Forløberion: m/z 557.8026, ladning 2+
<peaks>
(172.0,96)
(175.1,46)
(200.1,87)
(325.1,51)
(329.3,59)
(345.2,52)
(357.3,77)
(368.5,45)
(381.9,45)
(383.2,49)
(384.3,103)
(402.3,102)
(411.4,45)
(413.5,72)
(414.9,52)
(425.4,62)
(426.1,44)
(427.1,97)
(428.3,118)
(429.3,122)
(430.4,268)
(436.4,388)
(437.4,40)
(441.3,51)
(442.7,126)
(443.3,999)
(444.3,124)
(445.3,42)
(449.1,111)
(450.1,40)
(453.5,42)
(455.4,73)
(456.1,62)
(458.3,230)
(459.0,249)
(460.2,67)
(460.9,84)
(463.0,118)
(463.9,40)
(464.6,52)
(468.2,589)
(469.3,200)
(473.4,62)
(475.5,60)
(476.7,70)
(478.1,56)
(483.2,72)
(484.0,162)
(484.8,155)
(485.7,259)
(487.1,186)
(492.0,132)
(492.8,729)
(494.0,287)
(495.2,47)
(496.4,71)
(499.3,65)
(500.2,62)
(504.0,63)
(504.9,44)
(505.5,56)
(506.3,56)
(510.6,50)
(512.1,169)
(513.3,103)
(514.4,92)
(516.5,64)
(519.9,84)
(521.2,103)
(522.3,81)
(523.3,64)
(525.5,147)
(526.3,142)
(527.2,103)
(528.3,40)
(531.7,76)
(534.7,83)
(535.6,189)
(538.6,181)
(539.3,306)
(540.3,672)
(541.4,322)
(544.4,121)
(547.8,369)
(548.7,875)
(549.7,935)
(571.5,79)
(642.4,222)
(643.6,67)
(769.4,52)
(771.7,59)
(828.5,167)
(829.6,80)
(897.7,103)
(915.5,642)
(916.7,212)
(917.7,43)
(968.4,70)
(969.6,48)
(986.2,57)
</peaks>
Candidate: [+57.0215]-AASGEAKPQAK
Estimated confidence: 0.55
Not ruled out: anything else (0.45)
Labelled peaks: 172.0 = a2 | 200.1 = b2 | 443.3 = y4 | 444.3 = y4 iso1 | 458.3 = y9(2+) | 544.4 = b6 | 548.7 = precursor-18(2+) | 549.7 = precursor-17(2+) | 571.5 = y5 | 642.4 = y6 | 769.4 = b8 | 828.5 = y8 | 829.6 = y8 iso1 | 915.5 = y9 | 916.7 = y9 iso1

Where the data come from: Source species: Mus musculus. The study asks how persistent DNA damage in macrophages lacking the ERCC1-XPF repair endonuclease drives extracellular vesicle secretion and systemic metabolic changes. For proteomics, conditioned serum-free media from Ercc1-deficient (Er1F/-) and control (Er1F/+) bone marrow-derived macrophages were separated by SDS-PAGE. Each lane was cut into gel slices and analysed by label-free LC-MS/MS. The sample: run type: fraction series; material: bone marrow-derived macrophage conditioned medium; medium: serum-free medium; time: 24 hours culture; extract: SDS-PAGE gel slices, in-gel trypsin digest. The protein sample was treated with trypsin for digestion. Instrument used: LTQ Orbitrap. Expect fragment mass errors of up to 0.5 m/z.